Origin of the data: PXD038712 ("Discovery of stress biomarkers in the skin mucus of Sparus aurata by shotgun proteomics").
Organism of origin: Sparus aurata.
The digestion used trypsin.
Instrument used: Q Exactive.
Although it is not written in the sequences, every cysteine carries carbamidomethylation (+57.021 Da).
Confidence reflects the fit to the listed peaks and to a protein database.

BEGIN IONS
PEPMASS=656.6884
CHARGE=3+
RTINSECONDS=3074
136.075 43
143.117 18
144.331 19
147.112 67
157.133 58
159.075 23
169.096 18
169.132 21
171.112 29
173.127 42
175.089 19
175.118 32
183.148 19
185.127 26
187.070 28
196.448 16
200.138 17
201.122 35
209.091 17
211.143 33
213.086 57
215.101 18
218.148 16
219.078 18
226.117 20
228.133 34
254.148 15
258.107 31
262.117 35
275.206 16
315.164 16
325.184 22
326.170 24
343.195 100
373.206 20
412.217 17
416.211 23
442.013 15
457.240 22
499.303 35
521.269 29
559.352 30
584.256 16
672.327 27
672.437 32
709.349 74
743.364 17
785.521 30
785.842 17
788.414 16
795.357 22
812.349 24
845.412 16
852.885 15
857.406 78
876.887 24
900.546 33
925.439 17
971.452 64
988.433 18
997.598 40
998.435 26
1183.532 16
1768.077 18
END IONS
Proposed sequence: AISREDANNPDILANVKK, 99%
Molecular formula: C83H142N26O29
Precursor mass error: -0.1 ppm
Intensity explained: 33%
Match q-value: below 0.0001
Taxon: Sparus aurata
Observed mass: 1967.043 Da
Stretches of unproven order: A1-I2, S3-D6, A14-V16
Peaks accounted for:
y1 +K 147.11
y2 +K 275.21
y5 +ANV 559.35
y6 +L 672.44
y7 +I 785.52
y8 +D 900.55
y9 +P 997.60
y9++ 499.30
b2 +AI 185.13
b6 672.33
b7 +A 743.36
b8 +N 857.41
b9 +N 971.45
b11 +PD 1183.53
b3-H2O 254.15
a2 157.13
PDI internal 326.17